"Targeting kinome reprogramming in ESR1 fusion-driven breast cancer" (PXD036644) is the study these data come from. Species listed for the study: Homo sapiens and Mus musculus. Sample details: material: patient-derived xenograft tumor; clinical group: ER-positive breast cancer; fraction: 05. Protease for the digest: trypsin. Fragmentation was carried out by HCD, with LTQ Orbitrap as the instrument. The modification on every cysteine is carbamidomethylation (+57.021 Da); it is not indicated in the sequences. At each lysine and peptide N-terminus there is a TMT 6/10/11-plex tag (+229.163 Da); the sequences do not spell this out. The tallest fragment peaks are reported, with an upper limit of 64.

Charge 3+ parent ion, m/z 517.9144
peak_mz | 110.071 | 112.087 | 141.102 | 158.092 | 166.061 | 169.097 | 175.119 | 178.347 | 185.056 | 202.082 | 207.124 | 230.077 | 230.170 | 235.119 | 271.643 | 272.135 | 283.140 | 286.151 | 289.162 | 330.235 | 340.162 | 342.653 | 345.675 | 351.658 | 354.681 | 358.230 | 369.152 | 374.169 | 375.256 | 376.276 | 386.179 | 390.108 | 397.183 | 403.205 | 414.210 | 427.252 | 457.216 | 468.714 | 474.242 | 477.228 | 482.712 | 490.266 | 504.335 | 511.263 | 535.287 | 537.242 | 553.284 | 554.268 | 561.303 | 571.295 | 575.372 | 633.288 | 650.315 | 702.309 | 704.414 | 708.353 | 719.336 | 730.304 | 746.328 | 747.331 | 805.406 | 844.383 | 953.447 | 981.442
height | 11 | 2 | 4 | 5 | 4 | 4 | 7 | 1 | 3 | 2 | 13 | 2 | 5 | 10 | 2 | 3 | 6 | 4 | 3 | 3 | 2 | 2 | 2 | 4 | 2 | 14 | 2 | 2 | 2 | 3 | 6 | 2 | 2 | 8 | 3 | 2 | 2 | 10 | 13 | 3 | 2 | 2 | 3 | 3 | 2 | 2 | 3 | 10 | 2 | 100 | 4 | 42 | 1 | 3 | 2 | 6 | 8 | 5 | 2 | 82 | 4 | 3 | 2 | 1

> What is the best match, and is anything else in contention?
QCDNPHPANGGR
Chance of being right: 99%

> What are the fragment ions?
* 571.295 = y6
* 747.331 = b4
* 633.288 = b3
* 358.230 = b1
* 207.124 = internal PH-CO
* 474.242 = y5
* 110.071 = immonium H
* 554.268 = y6-NH3
* 235.119 = internal PH
* 403.205 = y4
* 719.336 = a4
* 175.119 = y1
* 283.140 = internal PAN
* 708.353 = y7
* 386.179 = y4-NH3
* 230.170 = cleaved tag
* 730.304 = b4-NH3
* 158.092 = y1-NH3
* 805.406 = y8
* 169.097 = internal PA
* 286.151 = y6 2+
* 141.102 = internal PA-CO
* 289.162 = y3
* 844.383 = b5
* 330.235 = a1
* 272.135 = y3-NH3
* 457.216 = y5-NH3
* 202.082 = internal DN-CO
* 397.183 = internal PANGG
* 230.077 = internal DN
* 340.162 = internal PANG
* 354.681 = y7 2+
* 490.266 = a2
* 953.447 = a6
* 390.108 = internal CDN
* 482.712 = b6-NH3 2+
* 112.087 = immonium R-NH3
* 981.442 = b6

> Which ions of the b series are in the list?
b1, b3, b4, b5 and b6.